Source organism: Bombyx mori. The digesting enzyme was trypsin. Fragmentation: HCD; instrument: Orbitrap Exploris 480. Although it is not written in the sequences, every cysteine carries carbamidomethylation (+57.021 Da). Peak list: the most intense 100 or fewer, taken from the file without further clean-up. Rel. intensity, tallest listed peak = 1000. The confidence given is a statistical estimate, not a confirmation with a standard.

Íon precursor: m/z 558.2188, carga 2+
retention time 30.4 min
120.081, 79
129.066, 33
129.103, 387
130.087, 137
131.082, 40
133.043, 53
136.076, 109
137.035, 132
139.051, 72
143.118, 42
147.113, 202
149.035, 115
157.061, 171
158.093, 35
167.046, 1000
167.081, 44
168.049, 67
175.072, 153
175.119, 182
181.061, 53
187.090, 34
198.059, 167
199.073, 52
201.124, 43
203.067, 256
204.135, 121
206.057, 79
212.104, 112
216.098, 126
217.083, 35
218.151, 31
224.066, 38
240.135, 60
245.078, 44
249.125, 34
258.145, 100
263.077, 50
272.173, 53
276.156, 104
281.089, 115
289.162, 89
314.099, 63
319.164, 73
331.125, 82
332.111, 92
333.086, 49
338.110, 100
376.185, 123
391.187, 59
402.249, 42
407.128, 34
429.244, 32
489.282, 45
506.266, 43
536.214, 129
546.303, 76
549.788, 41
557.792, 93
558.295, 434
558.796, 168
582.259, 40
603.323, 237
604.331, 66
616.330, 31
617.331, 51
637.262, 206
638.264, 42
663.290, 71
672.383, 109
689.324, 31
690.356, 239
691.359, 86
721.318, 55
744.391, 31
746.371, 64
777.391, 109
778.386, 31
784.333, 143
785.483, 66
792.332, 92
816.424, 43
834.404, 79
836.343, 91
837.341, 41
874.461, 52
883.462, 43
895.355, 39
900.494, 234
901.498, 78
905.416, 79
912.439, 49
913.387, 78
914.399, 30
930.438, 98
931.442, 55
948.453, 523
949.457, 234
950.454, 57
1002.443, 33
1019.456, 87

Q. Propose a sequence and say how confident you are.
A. SDEFTCGN[Deamidated]GK, high, 99%

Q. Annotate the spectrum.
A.
- 129.103: y(1)-18
- 203.067: b(2)
- 637.262: y(6)
- 147.113: y(1)
- 175.072: a(2)
- 784.333: y(7)
- 130.087: y(1)-17
- 536.214: y(5)
- 376.185: y(4)
- 204.135: y(2)
- 332.111: b(3)
- 120.081: imm. F
- 913.387: y(8)
- 319.164: y(3)
- 314.099: b(3)-18
- 133.043: imm. C(cam)
- 333.086: int. CGN[Deamidated]
- 638.264: y(6) iso1
- 895.355: y(8)-18